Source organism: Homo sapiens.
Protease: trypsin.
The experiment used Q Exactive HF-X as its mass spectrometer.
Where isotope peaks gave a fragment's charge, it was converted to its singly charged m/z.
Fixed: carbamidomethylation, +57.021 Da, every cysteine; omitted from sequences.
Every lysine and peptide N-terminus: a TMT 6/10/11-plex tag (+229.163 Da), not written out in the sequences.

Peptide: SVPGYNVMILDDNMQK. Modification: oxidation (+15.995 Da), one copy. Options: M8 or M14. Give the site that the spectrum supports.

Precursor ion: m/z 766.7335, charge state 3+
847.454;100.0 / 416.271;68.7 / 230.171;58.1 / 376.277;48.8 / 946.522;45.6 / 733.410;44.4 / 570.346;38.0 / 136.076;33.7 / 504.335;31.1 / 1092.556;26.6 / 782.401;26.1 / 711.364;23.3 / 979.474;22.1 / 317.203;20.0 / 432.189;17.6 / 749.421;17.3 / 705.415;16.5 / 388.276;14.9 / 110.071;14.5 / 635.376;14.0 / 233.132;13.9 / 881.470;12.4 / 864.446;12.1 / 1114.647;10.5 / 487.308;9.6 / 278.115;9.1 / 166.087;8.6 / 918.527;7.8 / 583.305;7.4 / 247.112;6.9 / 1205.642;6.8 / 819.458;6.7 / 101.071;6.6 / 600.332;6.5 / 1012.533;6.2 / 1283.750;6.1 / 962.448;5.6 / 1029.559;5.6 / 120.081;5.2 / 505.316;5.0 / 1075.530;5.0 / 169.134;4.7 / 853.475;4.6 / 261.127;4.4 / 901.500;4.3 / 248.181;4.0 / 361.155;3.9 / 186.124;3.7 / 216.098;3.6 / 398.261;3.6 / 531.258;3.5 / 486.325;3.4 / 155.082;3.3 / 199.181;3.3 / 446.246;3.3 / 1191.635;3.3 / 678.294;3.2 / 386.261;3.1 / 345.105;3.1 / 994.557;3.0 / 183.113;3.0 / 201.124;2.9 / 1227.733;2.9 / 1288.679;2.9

For y4 at 749.421, y6 at 979.474 and y7 at 1092.556, M8 gives a match and placement on M14 gives none. Result: site M8, SVPGYNVM(+15.99)ILDDNMQK.

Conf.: confident
Fragment matches: 376.277 [y1 +K], 504.335 [y2 +Q], 635.376 [y3 +M], 749.421 [y4 +N], 864.446 [y5 +D], 979.474 [y6 +D], 1092.556 [y7 +L], 1205.642 [y8 +I], 317.203 [b1 +S], 416.271 [b2 +V], 570.346 [b4 +PG], 733.410 [b5 +Y], 847.454 [b6 +N], 946.522 [b7 +V], 486.325 [y2-18], 487.308 [y2-17], 962.448 [y6-17], 1288.679 [y9-64], 398.261 [b2-18], 1029.559 [b8-64], 388.276 [a2], 705.415 [a5], 819.458 [a6], 918.527 [a7], 155.082 [internal-PG], 233.132 [internal-M(+15.99)I-28], 247.112 [internal-VM(+15.99)], 261.127 [internal-M(+15.99)I], 278.115 [internal-YN], 345.105 [internal-DDN], 361.155 [internal-NVM(+15.99)], 432.189 [internal-PGYN], 531.258 [internal-PGYNV], 678.294 [internal-PGYNVM(+15.99)], 101.071 [imm. Q], 136.076 [imm. Y], 230.171 [whole tag]